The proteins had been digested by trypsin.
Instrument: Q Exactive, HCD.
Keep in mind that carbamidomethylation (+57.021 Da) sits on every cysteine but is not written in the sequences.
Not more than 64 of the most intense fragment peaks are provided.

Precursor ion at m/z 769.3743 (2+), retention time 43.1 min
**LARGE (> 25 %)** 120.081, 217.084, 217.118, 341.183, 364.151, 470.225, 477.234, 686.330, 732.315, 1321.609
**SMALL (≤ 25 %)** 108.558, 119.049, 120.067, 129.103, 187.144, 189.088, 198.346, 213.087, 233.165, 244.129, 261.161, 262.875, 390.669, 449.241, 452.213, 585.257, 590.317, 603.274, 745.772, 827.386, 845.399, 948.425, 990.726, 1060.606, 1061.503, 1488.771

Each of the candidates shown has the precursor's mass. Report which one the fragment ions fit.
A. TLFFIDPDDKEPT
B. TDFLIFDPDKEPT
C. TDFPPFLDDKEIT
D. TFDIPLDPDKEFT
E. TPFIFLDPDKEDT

Answer B: TDFLIFDPDKEPT. For the b and y ions, the match counts are 3 for A, 10 for B, 3 for C, 4 for D and 1 for E.

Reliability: 0.99
Fragment matches:
- b3, 364.15
- y2, 217.12
- imm. F, 120.08
- b4, 477.23
- internal-PDKE, 470.23
- internal-PDK, 341.18
- b2, 217.08
- b11, 1321.61
- y6, 686.33
- y8, 948.43
- y9, 1061.50
- internal-FL, 261.16
- b5, 590.32
- internal-FL-CO, 233.17
- a4, 449.24
- internal-DP, 213.09
- a2, 189.09
- y1, 120.07
- internal-DK, 244.13